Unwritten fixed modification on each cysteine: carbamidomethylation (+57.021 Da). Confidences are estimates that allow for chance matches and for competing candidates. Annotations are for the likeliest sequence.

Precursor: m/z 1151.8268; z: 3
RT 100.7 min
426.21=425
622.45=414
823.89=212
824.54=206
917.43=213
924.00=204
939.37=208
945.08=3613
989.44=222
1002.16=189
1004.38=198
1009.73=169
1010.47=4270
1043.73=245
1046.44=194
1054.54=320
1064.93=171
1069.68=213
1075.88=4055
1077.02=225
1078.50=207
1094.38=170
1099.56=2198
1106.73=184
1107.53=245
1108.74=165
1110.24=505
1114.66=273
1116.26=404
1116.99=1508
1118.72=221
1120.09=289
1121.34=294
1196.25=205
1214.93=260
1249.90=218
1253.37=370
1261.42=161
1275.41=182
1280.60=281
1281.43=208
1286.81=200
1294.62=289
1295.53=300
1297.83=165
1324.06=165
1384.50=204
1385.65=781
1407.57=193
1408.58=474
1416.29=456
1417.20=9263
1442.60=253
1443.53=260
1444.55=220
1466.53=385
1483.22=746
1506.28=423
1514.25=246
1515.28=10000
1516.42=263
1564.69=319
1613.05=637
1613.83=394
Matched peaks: 917.43 -> y7 | 1046.44 -> y8 | 1280.60 -> y10 | 1443.53 -> y11 | 1294.62 -> y21^2 | 945.08 -> y23^3 | 1010.47 -> y25^3 | 1075.88 -> y27^3 | 1099.56 -> y28^3 | 426.21 -> b5 | 622.45 -> b7 | 1116.99 -> y29-H2O^3 | 1295.53 -> b13-H2O | 1078.50 -> b20-H2O^2 | 1281.43 -> y10 isotope | 1444.55 -> y11 isotope
Ranking:
- SAAPVPVPFCEGTCSTYSVYSFENNEM[Oxidation]EHK (0.90)
PTMs: oxidation on M27
Molecular formula: C149H217N37O52S3
Explained intensity: 36%
Cleavages seen: 9 of 29
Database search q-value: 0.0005

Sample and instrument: Derived from Gallus gallus. Sample conditions: strain: Lohmann Tradition laying hens; material: egg vitelline membrane; time: 0 days (freshly laid); treatment: none (freshly laid). For digestion, trypsin was used. These spectra were measured on LTQ Orbitrap Velos. Fragment tolerance: 0.5 m/z.